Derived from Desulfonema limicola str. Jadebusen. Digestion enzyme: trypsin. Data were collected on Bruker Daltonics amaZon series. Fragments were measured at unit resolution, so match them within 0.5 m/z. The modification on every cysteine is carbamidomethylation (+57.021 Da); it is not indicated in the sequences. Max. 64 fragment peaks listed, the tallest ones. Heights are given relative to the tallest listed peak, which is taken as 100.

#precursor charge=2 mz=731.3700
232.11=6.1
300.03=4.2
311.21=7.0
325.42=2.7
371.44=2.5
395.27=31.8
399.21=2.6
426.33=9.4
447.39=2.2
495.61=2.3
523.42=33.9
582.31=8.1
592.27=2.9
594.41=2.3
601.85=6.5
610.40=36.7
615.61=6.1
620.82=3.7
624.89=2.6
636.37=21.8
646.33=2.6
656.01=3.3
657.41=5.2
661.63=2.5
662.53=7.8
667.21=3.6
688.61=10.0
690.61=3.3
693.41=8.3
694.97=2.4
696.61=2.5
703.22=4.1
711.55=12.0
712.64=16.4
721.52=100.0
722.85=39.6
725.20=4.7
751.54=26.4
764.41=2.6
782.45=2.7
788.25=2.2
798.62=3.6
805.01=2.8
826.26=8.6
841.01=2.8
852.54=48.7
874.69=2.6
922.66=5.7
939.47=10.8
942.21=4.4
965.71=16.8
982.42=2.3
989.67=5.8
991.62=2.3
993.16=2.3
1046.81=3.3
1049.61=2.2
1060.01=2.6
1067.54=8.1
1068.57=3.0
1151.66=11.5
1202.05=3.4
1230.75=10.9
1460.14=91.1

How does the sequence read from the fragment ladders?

The uncharged mass of the precursor at m/z 731.3700 (2+) is 1460.725 Da.

y ions, from the C-terminus, starting at water plus a proton (19.018):
y2 232.11: +213.09 = a gap that could be G + R, or N + V
y3 395.27: +163.16 = Y
y4 523.42: +128.15 = K/Q
y5 636.37: +112.95 = L/I
y6 751.54: +115.17 = D
y7 852.54: +101.00 = T
y8 965.71: +113.17 = L/I
y? 1151.66: +185.95 = a gap that could be W, or A + D, or E + G, or S + V
What remains between the final y ion and the whole peptide (MH+)? 310.07 = a gap that could be F + Y, or M(+15.99) + Y

b series from the N-terminal end, starting value H+ (1.007):
b2 311.21: +310.20 = a gap that could be F + Y, or M(+15.99) + Y
b3 426.33: +115.12 = D
b5 610.40: +184.07 = a gap that could be A + L/I, or P + S
b6 711.55: +101.15 = T
b7 826.26: +114.71 = D
b8 939.47: +113.21 = L/I
b9 1067.54: +128.07 = K/Q
b10 1230.75: +163.21 = Y
(MH+ - H2O) less the final b ion: 212.97 = a gap that could be G + R, or N + V

The complement of y 965.71 lies 70.70 from b 426.33: A

Putting the steps together: (310.20 Da)DALTDL(K/Q)Y(213.09 Da). This is not a full sequence. Each L may be isoleucine.

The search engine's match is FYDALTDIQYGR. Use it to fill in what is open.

Gap 310.20 -> FY (310.132)
Gap 213.09 -> GR (213.123)
Total: 1460.694 Da calculated, 1460.725 Da from the precursor.

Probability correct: 0.99
Peak identities: 232.11 = y2+, 311.21 = b2+, 395.27 = y3+, 426.33 = b3+, 523.42 = y4+, 582.31 = a5+, 592.27 = b5-H2O+, 610.40 = b5+, 636.37 = y5+, 693.41 = b6-H2O+, 711.55 = b6+, 722.85 = precursor-H2O++, 751.54 = y6+, 826.26 = b7+, 852.54 = y7+, 939.47 = b8+, 965.71 = y8+, 1049.61 = b9-H2O+, 1067.54 = b9+, 1068.57 = b9+ isotope, 1151.66 = y10+, 1230.75 = b10+